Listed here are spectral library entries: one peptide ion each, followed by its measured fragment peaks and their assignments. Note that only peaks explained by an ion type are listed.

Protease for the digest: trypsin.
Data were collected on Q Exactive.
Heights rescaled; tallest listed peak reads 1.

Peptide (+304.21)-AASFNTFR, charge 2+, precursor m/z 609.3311
112.087,"0.103" <immonium R-NH3>
158.092,"0.282" <y1-NH3>
175.119,"1.000" <y1>
305.207,"0.208" <tag ion>
376.244,"0.444" <b1>
423.234,"0.064" <y3>
447.275,"0.091" <b2>
534.313,"0.063" <b3>
681.380,"0.070" <b4>
771.375,"0.161" <y6>
795.419,"0.073" <b5>
842.411,"0.193" <y7>
Assignment confidence: secure

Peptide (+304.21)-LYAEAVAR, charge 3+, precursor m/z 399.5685
102.055,"0.114" <immonium E>
112.087,"0.042" <immonium R-NH3>
136.075,"1.000" <immonium Y>
143.117,"0.047" <internal AV-CO>
158.092,"0.082" <y1-NH3>
171.112,"0.039" <internal AV>
173.092,"0.093" <internal AE-CO>
175.119,"0.237" <y1>
183.076,"0.015" <internal AE-H2O>
201.086,"0.138" <internal AE>
207.111,"0.090" <internal YA-CO>
229.129,"0.147" <y2-NH3>
235.107,"0.048" <internal YA>
246.155,"0.121" <y2>
272.124,"0.080" <internal AEA>
300.156,"0.016" <y6-NH3++>
328.197,"0.027" <y3-NH3>
345.224,"0.120" <y3>
371.190,"0.012" <internal AEAV>
390.297,"0.075" <a1>
416.260,"0.299" <y4>
418.292,"0.554" <b1>
527.290,"0.053" <y5-H2O>
545.301,"0.228" <y5>
553.362,"0.055" <a2>
581.356,"0.145" <b2>
616.338,"0.174" <y6>
652.394,"0.040" <b3>
779.397,"0.059" <y7>
Assignment confidence: secure

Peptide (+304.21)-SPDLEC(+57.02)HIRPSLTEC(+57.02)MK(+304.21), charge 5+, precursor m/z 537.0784
102.055,"0.173" <immonium E>
104.053,"0.485" <immonium M>
110.071,"0.183" <immonium H>
133.043,"0.491" <immonium C(cam)>
305.207,"0.185" <tag ion>
392.240,"0.241" <b1>
451.313,"1.000" <y1>
532.937,"0.034" <b11+++>
533.269,"0.038" <b11+++ M+1>
570.631,"0.040" <b12+++>
582.355,"0.139" <y2>
604.318,"0.336" <b3>
647.333,"0.126" <b14+++>
855.442,"0.038" <b12++>
896.960,"0.038" <b13-H2O++>
970.481,"0.079" <b14++>
Assignment confidence: secure